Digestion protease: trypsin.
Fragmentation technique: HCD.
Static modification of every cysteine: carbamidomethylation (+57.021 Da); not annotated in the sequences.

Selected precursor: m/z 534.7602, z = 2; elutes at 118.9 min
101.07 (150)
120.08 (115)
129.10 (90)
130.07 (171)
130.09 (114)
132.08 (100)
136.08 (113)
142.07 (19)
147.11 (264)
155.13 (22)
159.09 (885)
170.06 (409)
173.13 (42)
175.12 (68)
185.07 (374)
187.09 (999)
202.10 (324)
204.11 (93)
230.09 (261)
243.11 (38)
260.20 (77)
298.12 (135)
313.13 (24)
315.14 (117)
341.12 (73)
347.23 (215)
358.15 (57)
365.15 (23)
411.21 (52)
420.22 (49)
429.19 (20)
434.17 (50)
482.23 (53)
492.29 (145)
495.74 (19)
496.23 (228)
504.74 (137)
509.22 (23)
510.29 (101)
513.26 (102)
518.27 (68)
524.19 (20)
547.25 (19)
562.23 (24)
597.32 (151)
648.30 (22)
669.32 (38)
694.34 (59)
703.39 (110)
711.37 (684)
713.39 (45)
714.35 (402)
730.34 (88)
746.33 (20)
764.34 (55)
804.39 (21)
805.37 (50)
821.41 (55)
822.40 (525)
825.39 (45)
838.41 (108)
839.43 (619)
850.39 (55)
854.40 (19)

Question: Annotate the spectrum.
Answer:
101.07  imm Q
129.10  y1-H2O
130.09  y1-NH3
136.08  imm Y
147.11  y1
159.09  imm W
202.10  a1
230.09  b1
243.11  int QN
260.20  y2
341.12  b2-NH3
347.23  y3
358.15  b2
365.15  int NSY
411.21  y7-H2O(2+)
420.22  y7(2+)
510.29  y4
597.32  y5
694.34  y6-NH3
711.37  y6
821.41  y7-H2O
822.40  y7-NH3
839.43  y7

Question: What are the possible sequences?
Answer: [+43.0058]-WQNSYSIK
Probability correct: 99%

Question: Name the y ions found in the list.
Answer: y1, y2, y3, y4, y5, y6 and y7.

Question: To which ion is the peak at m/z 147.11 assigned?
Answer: The m/z 147.11 peak is y1, meaning the last residue (K), charge 1+.

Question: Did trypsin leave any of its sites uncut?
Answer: None present.

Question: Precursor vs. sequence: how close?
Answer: +2.1 ppm, based on a calculated m/z of 534.7591.